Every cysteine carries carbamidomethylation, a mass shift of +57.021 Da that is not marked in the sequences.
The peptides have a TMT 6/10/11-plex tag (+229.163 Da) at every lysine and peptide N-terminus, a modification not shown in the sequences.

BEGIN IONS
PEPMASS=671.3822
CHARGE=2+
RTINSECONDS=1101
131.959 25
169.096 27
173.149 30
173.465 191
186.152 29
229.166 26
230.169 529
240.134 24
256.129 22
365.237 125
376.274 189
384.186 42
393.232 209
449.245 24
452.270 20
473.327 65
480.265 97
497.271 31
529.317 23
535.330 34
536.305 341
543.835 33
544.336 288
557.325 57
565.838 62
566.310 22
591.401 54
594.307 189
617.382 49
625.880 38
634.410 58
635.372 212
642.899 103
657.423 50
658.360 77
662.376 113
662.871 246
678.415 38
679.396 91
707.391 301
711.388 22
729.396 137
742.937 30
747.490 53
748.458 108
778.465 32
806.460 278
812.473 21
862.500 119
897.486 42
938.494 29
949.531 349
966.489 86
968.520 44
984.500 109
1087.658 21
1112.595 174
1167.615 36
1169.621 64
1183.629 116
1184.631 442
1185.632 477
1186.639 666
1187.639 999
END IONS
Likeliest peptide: YSNLVCK, confident
Mods: only the fixed ones
Chemical formula: C54[13C]8H102N12[15N]2O16S
Calculated mass: 1340.7528 Da
Cleavages seen: 6 of 6
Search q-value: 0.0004
Protein: Putative ribosomal protein (CTHT_0026460, G0S6J7)
Position in protein: 42-48
Neutral mass: 1340.750 Da
Residues the ladder does not order: none
Matched peaks: 230.169 [tag ion] | 949.531 [y6] | 536.305 [y2] | 707.391 [b4] | 806.460 [b5] | 662.871 [precursor-NH3²⁺] | 635.372 [y3] | 393.232 [b1] | 376.274 [y1] | 594.307 [b3] | 365.237 [a1] | 862.500 [y5] | 662.376 [precursor-H2O²⁺] | 748.458 [y4] | 480.265 [b2] | 679.396 [a4] | 966.489 [b6] | 778.465 [a5] | 938.494 [a6] | 566.310 [a3] | 452.270 [a2]

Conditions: Sample species: Thermochaetoides thermophila. Sample details: strain: CGMCC 3.17990; material: mycelium; medium: CCM medium; time: 3 days growth; temperature: 30, 50 and 55 °C mixed in one TMT set; fraction: 2. Proteins were subjected to digestion with trypsin. Spectra were acquired by HCD fragmentation; the instrument was Q Exactive Plus.